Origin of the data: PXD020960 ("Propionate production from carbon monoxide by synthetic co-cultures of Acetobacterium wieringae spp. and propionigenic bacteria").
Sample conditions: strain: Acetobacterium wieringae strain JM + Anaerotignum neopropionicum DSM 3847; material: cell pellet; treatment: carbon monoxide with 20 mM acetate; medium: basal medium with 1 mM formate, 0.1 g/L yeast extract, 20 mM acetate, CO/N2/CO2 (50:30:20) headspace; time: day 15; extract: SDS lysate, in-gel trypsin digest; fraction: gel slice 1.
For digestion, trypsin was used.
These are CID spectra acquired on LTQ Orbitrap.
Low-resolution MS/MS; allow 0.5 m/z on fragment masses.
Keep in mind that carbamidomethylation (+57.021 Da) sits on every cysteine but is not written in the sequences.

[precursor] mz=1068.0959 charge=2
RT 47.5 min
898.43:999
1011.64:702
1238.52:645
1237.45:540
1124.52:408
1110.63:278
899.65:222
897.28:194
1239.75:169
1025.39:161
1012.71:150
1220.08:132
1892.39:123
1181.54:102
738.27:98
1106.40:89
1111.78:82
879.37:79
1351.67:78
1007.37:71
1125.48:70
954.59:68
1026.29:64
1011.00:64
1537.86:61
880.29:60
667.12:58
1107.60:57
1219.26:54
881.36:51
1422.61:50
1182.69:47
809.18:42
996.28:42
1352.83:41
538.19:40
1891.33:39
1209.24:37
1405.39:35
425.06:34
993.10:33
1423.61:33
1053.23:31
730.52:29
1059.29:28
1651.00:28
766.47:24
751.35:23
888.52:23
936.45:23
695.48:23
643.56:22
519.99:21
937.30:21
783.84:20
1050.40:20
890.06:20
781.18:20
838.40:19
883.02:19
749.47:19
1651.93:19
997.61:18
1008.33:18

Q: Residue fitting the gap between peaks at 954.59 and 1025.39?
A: The distance between the peaks is 70.80, which fits the residue mass of alanine (A), 71.04.

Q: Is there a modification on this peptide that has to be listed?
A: No modification to report.

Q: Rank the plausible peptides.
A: AGLDQLDALGAVLPAGTLSGAPK
Conf.: secure, 99%

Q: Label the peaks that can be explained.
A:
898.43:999 y10+
1011.64:702 y11+
1238.52:645 y14+
1237.45:540 b13+
1124.52:408 b12+
1110.63:278 y12+
899.65:222 unassigned
897.28:194 b9+
1239.75:169 unassigned
1025.39:161 b11+
1012.71:150 y11+ isotope
1220.08:132 unassigned
1892.39:123 unassigned
1181.54:102 y13+
738.27:98 unassigned
1106.40:89 b12-H2O+
1111.78:82 y12+ isotope
879.37:79 b9-H2O+
1351.67:78 y15+
1007.37:71 b11-H2O+
1125.48:70 b12+ isotope
954.59:68 b10+
1026.29:64 b11+ isotope
1011.00:64 unassigned
1537.86:61 y17+
880.29:60 unassigned
667.12:58 unassigned
1107.60:57 unassigned
1219.26:54 unassigned
881.36:51 unassigned
1422.61:50 y16+
1182.69:47 y13+ isotope
809.18:42 unassigned
996.28:42 unassigned
1352.83:41 y15+ isotope
538.19:40 unassigned
1891.33:39 unassigned
1209.24:37 unassigned
1405.39:35 unassigned
425.06:34 unassigned
993.10:33 unassigned
1423.61:33 y16+ isotope
1053.23:31 unassigned
730.52:29 y8+
1059.29:28 unassigned
1651.00:28 y18+
766.47:24 b8-H2O+
751.35:23 unassigned
888.52:23 unassigned
936.45:23 b10-H2O+
695.48:23 unassigned
643.56:22 unassigned
519.99:21 unassigned
937.30:21 unassigned
783.84:20 unassigned
1050.40:20 unassigned
890.06:20 unassigned
781.18:20 unassigned
838.40:19 unassigned
883.02:19 unassigned
749.47:19 unassigned
1651.93:19 y18+ isotope
997.61:18 unassigned
1008.33:18 unassigned

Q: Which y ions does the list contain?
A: y8, y10, y11, y12, y13, y14, y15, y16, y17 and y18.

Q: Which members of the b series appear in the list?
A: b9, b10, b11, b12 and b13.

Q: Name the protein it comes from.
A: Anthranilate synthase component 1 (trpE, A0ABY6HA38, Acetobacterium wieringae), residues 379 to 401.

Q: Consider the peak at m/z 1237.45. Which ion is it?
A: The identity of the m/z 1237.45 peak is b13+: the first 13 residues (AGLDQLDALGAVL), charge 1+.